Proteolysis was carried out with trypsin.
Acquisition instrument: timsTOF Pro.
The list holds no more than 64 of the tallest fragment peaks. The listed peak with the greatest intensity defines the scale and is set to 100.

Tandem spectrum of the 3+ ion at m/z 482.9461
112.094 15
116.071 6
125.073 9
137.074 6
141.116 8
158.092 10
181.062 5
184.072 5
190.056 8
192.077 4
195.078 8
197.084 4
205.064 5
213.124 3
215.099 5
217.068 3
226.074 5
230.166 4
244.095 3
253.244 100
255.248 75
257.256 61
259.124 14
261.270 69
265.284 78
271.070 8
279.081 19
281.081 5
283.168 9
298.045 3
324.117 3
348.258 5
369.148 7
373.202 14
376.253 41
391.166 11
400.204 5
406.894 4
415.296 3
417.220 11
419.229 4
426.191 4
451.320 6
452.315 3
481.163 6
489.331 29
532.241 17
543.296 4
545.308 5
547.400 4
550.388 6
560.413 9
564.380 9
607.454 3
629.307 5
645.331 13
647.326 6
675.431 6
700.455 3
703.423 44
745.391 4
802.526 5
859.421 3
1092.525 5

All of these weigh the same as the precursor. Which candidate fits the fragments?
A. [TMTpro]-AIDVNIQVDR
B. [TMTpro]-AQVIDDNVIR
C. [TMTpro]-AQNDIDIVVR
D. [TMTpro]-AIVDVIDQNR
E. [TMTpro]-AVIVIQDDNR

Choose D, [TMTpro]-AIVDVIDQNR. Matched b and y ion counts: 3 for A, 1 for B, 1 for C, 7 for D and 2 for E.

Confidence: 0.99
Ions assigned: 158.092 (y1-NH3), 348.258 (a1), 376.253 (b1), 417.220 (y3), 489.331 (b2), 532.241 (y4), 560.413 (a3), 645.331 (y5), 675.431 (a4), 703.423 (b4), 859.421 (y7)